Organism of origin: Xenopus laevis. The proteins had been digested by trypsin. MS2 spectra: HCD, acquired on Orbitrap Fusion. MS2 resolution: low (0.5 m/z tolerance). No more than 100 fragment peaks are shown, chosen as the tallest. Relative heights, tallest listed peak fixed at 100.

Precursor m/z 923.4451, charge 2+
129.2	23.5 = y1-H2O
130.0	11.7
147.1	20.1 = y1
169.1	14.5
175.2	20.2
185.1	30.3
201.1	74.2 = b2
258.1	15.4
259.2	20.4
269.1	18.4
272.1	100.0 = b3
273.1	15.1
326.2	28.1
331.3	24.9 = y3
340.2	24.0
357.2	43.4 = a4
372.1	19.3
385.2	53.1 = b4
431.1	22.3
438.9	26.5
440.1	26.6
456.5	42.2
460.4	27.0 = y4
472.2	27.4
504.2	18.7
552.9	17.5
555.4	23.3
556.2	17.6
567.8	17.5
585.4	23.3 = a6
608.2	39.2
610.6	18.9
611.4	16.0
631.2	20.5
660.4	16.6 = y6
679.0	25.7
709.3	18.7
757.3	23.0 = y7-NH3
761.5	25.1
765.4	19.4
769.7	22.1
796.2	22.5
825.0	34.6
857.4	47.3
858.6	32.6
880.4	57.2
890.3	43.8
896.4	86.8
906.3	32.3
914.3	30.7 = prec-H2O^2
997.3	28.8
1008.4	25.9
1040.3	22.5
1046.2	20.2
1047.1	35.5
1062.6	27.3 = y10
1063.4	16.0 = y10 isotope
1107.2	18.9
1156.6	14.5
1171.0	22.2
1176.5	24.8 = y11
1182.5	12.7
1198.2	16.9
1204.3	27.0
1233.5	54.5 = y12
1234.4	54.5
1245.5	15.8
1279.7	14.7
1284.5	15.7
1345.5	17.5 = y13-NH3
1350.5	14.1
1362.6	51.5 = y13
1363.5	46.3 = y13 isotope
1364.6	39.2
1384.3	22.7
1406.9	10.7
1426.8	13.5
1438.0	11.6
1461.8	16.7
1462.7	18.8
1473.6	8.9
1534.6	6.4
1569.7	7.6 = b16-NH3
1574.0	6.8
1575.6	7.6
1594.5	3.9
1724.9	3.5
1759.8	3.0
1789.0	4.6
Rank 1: AEALVEGNSSNNAEEALK (prob. 0.99)
Modifications: none
Calculated monoisotopic mass: 1844.8752 Da
Mass error: +0.2 ppm
Residues whose order the peaks leave open: A1-E2, S9-N12, A13-E14, A16-L17